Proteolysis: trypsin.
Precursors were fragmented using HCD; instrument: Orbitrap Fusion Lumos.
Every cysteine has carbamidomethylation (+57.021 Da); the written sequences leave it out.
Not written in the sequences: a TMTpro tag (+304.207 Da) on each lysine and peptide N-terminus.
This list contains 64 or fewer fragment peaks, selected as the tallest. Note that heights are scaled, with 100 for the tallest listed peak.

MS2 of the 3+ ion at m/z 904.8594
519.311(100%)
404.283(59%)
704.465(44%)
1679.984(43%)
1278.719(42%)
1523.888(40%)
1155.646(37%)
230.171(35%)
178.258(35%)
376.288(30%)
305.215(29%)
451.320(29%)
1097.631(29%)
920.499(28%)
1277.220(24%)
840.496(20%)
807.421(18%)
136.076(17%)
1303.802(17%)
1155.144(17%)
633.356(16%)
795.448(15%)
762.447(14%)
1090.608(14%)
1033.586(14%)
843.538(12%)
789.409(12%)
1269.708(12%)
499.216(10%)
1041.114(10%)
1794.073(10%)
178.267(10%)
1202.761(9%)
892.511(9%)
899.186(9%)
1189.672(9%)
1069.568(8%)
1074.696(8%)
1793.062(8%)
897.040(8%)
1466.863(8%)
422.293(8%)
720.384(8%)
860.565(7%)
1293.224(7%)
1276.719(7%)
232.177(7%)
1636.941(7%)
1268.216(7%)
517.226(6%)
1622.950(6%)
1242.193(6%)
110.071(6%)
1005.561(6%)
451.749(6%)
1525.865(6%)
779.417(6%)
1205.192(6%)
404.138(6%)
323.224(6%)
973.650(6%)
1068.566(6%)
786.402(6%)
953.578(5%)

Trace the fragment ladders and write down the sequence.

With a charge of 3+, the precursor at m/z 904.8594 amounts to 2711.556 Da as a neutral molecule.

Stepping through the y ions from the C-terminus, beginning from water plus a proton (19.018):
y1 451.320: +432.302 = K(+304.21)
y 704.465: +253.145 = a gap that may be P + R (this step gives no order)
y 860.565: +156.100 = R
y 973.650: +113.085 = L/I
y 1074.696: +101.046 = T
y 1202.761: +128.065 = Q
y 1303.802: +101.041 = T
y 1466.863: +163.061 = Y
y 1523.888: +57.025 = G
y 1622.950: +99.062 = V
y 1679.984: +57.034 = G
y 1793.062: +113.078 = L/I
From the last y ion to the whole peptide (MH+): 919.50 = a gap that this step does not resolve

Reading from the N-terminal end, the b series starts at a proton (1.007):
b1 404.283: +403.276 = V with the terminal +304.21
b2 519.311: +115.028 = perhaps D
b3 633.356: +114.045 = N
b4 720.384: +87.028 = S
b5 807.421: +87.037 = S
b6 920.499: +113.078 = L/I
b7 1033.586: +113.087 = L/I
b8 1090.608: +57.022 = G
b9 1189.672: +99.064 = V

These steps get as far as V(115.028 Da)NSSLLGVGYTQTLR(253.145 Da)K, leaving the gaps open. L is written for L/I.

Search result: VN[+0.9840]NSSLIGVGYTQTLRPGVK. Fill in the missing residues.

Gap 115.028 -> N[+0.9840] (115.027)
Gap 253.145 -> PGV (253.143)
Calculated mass 2711.547 Da; observed 2711.556 Da.

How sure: 0.99
Assignments:
519.311,b2
404.283,b1
704.465,y4
1679.984,y13
1523.888,y11
1155.646,y19 2+ isotope
376.288,a1
305.215,whole tag
451.320,y1
1097.631,y18 2+
920.499,b6
840.496,y13 2+
807.421,b5
136.076,imm(Y)
1303.802,y9
1155.144,y19 2+
633.356,b3
762.447,y11 2+
1090.608,b8
1033.586,b7
843.538,y5-NH3
789.409,b5-H2O
1794.073,y14 isotope
1202.761,y8
892.511,a6
899.186,precursor-NH3 3+
1189.672,b9
1074.696,y7
1793.062,y14
897.040,y14 2+
1466.863,y10
720.384,b4
860.565,y5
1622.950,y12
779.417,a5
404.138,int(N[+0.9840]NSS)
973.650,y6
953.578,y15 2+